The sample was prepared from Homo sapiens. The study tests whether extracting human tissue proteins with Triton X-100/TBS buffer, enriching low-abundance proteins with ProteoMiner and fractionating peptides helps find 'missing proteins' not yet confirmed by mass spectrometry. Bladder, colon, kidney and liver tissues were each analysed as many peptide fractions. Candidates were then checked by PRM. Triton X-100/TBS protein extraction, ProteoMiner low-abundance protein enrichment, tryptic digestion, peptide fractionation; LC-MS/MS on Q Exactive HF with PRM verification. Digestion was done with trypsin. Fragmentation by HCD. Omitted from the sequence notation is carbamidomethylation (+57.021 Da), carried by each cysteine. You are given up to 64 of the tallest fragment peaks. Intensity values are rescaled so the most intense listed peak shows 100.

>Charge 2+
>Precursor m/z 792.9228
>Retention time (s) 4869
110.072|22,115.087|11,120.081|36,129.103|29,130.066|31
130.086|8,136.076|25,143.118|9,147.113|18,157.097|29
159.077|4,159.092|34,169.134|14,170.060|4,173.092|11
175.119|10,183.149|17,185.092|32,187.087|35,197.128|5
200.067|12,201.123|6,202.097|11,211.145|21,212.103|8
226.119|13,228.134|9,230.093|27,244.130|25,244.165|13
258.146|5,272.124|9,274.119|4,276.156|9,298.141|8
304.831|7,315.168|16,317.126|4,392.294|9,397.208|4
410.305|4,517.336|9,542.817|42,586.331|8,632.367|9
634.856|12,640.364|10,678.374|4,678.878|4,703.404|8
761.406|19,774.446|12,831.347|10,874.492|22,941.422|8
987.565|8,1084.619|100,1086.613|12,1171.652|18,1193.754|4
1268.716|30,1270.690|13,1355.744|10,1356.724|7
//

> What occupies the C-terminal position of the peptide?
Lysine (K).

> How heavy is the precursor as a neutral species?
In daltons, 1583.831, from (m/z − 1.00728) × 2.

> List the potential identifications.
(+43.01)-WSPSPLIEDLKEK (90%)

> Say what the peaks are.
- 147.113: y1 +K
- 276.156: y2 +E
- 517.336: y4 +LK
- 632.367: y5 +D
- 761.406: y6 +E
- 874.492: y7 +I
- 987.565: y8 +L
- 1084.619: y9 +P
- 542.817: y9^2
- 1171.652: y10 +S
- 586.331: y10^2
- 1268.716: y11 +P
- 634.856: y11^2
- 1355.744: y12 +S
- 678.374: y12^2
- 230.093: b1 +(+43.01)-W
- 317.126: b2 +S
- 129.103: y1-H2O
- 130.086: y1-NH3
- 258.146: y2-H2O
- 202.097: a1
- 157.097: int SP-CO
- 183.149: int PL-CO
- 185.092: int SP
- 211.145: int PL
- 272.124: int SPS
- 159.092: immonium W
- 678.878: y12^2 iso1

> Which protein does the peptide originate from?
Acyl-CoA dehydrogenase family member 10 (ACAD10, Q6JQN1), residues 695 to 707.

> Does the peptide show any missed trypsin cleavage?
Missed sites: 1, after K11.

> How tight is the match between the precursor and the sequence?
That is an error of +7.3 ppm, since the calculated m/z is 792.9170.

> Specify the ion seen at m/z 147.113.
m/z: 147.113 | Ion: y1 | Description: the last residue (K), charge 1+